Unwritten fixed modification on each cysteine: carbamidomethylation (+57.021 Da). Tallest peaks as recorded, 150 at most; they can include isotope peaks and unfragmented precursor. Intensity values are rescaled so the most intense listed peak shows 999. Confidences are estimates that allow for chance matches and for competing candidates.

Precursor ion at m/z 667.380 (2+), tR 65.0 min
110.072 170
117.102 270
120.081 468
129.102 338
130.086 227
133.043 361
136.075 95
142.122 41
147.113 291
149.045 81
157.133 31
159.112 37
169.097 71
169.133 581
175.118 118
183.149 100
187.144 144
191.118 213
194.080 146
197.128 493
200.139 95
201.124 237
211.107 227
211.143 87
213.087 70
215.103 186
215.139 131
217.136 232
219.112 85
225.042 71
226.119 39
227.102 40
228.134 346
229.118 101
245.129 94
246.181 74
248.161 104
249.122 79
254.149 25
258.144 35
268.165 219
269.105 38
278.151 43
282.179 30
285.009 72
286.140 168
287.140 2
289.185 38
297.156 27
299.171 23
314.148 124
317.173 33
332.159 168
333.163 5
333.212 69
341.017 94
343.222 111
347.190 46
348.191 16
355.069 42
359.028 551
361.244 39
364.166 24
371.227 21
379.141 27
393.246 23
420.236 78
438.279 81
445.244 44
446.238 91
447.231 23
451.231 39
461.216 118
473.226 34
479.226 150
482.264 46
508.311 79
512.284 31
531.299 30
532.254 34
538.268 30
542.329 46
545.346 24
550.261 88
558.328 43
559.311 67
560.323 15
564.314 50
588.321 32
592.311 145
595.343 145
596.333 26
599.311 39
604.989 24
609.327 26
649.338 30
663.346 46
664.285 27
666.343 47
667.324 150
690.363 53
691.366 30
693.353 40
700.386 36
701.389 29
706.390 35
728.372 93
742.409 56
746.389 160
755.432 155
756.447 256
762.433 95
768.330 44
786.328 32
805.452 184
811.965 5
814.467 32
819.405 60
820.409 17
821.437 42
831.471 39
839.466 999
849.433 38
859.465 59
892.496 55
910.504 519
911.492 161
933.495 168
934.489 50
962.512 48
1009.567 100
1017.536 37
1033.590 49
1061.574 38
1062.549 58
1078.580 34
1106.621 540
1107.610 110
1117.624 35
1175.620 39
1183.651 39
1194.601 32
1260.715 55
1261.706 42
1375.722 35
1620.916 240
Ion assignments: 839.466 (y7) | 1106.621 (y10) | 910.504 (y8) | 120.081 (Imm-F) | 228.134 (b2) | 129.102 (y1-H2O) | 147.113 (y1) | 211.107 (b2-NH3) | 130.086 (y1-NH3) | 268.165 (PVA internal) | 332.159 (PFS internal) | 479.226 (PFSF internal) | 592.311 (PFSFI internal) | 595.343 (y5) | 314.148 (PFS-H2O internal) | 248.161 (y2) | 1009.567 (y9) | 200.139 (a2) | 508.311 (y4) | 420.236 (y7(2+)) | 742.409 (y6) | 892.496 (y8-H2O) | 361.244 (y3) | 512.284 (PVAPF internal) | 609.327 (y11-NH3(2+)) | 348.191 (SFI internal) | 333.163 (PFS internal iso1)
Top hit: VQPVAPFSFITK, probability 99%
Modified residues: none
Molecular formula: C65H100N14O16
Matched intensity: 36%
Bonds covered: 10 of 11
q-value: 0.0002
Neutral mass: 1332.745 Da
Residues the ladder does not order: V1-Q2

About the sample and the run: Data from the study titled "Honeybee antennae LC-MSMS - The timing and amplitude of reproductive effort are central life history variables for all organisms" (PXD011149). The biological source of the sample is Apis mellifera. Proteins were subjected to digestion with trypsin. Note that the instrument was Q Exactive.